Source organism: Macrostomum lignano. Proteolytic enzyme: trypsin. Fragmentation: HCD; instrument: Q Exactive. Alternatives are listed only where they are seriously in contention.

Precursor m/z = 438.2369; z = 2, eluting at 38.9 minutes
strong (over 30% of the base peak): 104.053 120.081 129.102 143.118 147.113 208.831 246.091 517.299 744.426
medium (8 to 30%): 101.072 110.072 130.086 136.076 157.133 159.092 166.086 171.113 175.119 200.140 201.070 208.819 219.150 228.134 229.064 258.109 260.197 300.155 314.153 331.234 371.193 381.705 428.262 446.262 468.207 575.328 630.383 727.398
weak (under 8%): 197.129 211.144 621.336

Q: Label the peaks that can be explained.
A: 104.05 = imm M; 129.10 = y1-H2O; 130.09 = y1-NH3; 147.11 = y1; 200.14 = NI-CO internal; 228.13 = NI internal; 229.06 = b2-NH3; 246.09 = b2; 258.11 = ADA internal; 260.20 = y2; 300.16 = IAD internal; 331.23 = y3; 371.19 = IADA internal; 446.26 = y4; 517.30 = y5; 630.38 = y6; 727.40 = y7-NH3; 744.43 = y7

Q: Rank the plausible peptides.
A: MNIADALK (prob. 99%)

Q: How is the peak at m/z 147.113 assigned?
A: Ion y1 is the peak at m/z 147.113: the last residue (K), charge 1+.

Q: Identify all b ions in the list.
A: b2.

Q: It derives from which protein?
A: cAMP-dependent protein kinase type II regulatory subunit (BOX15_Mlig011871g1, A0A267DR91), residues 258 to 265 (other genes whose proteins hold it: 1).